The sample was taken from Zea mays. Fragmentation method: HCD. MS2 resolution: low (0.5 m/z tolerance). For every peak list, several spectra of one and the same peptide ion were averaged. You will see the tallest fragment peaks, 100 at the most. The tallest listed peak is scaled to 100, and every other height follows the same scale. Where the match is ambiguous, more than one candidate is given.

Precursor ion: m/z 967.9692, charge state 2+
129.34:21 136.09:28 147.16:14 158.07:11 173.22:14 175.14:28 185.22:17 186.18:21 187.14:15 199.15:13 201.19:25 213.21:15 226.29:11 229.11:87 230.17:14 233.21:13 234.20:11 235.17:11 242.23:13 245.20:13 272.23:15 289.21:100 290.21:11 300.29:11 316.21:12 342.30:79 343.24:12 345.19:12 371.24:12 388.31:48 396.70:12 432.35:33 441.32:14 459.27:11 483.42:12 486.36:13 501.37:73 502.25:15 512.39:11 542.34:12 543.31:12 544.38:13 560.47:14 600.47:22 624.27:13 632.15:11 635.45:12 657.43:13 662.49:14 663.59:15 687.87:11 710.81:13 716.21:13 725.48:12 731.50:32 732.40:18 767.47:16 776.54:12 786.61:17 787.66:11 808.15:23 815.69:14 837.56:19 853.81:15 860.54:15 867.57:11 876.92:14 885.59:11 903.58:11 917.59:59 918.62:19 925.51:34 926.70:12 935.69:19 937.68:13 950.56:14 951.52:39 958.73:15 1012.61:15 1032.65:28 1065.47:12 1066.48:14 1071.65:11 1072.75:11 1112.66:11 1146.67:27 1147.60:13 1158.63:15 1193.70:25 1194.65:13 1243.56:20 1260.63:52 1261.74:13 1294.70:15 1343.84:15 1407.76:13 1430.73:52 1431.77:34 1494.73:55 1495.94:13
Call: VELVSM[Oxidation]NNDGEMVLVGGR, probability 0.99
Mods: oxidation on M6 | Calculated mass: 1933.9237 Da | Matched intensity: 44%
Identified fragments:
m/z 175.14: y1
m/z 289.21: y3
m/z 388.31: y4
m/z 501.37: y5
m/z 600.47: y6
m/z 731.50: y7
m/z 860.54: y8
m/z 917.59: y9
m/z 459.27: y9++
m/z 1032.65: y10
m/z 1146.67: y11
m/z 1260.63: y12
m/z 1407.76: y13
m/z 1494.73: y14
m/z 229.11: b2
m/z 342.30: b3
m/z 441.32: b4
m/z 903.58: b8
m/z 272.23: y3-NH3
m/z 371.24: y4-NH3
m/z 483.42: y5-H2O
m/z 657.43: b6-H2O
m/z 201.19: a2
m/z 502.25: y5 isotope
m/z 732.40: y7 isotope
m/z 1147.60: y11 isotope
m/z 1261.74: y12 isotope